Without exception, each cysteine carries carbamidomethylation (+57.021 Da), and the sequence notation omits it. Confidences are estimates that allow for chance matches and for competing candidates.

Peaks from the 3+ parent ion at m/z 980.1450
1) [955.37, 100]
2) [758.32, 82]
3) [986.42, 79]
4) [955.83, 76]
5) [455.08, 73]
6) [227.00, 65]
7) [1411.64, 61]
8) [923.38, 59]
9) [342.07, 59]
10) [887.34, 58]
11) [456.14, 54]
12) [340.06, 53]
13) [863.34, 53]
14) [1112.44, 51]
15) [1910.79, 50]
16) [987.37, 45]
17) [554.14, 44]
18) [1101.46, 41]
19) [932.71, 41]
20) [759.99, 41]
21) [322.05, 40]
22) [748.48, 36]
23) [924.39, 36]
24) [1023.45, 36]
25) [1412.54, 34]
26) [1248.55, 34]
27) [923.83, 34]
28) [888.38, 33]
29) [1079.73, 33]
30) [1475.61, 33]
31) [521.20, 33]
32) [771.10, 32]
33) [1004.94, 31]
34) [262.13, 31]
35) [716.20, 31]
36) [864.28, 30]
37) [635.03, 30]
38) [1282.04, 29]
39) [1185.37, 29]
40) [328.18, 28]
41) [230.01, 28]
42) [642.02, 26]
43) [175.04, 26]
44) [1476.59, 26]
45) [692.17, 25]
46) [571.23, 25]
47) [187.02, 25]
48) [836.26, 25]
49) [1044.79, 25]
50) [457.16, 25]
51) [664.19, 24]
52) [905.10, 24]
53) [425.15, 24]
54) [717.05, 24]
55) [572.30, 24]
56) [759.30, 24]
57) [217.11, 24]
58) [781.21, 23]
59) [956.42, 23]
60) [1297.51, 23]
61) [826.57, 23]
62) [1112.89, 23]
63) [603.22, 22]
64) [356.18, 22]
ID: FNDPEIDVVPSHINLM[+15.9949]DVEGELNGLR
Posterior probability: 99%
Also possible: none found
PTMs: oxidation on M16 | Calculated monoisotopic mass: 2937.4178 Da | Precursor error: -1.6 ppm | Bond coverage: 16 of 25 | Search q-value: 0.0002 | Measured neutral mass: 2937.413 Da
Ions assigned: 175.04 (y1); 230.01 (y4++); 262.13 (b2); 328.18 (y3-NH3); 554.14 (y5-H2O); 603.22 (b5); 716.20 (b6); 758.32 (y7); 759.30 (y7 M+1); 863.34 (y15++); 887.34 (y8); 888.38 (y8 M+1); 955.37 (y17++); 986.42 (y9); 987.37 (y9 M+1); 1004.94 (y18++); 1101.46 (y10); 1112.44 (y20++); 1185.37 (a11); 1248.55 (y11); 1282.04 (y23++); 1297.51 (b23++); 1475.61 (y13); 1476.59 (y13 M+1)

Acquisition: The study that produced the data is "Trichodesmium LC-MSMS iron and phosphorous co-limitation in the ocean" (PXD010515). organism=Trichodesmium erythraeum IMS101. The sample: strain: IMS101. Peptides were generated by digestion with trypsin. Note that the instrument was Orbitrap Fusion. Fragment masses are of low resolution, good to about 0.5 m/z.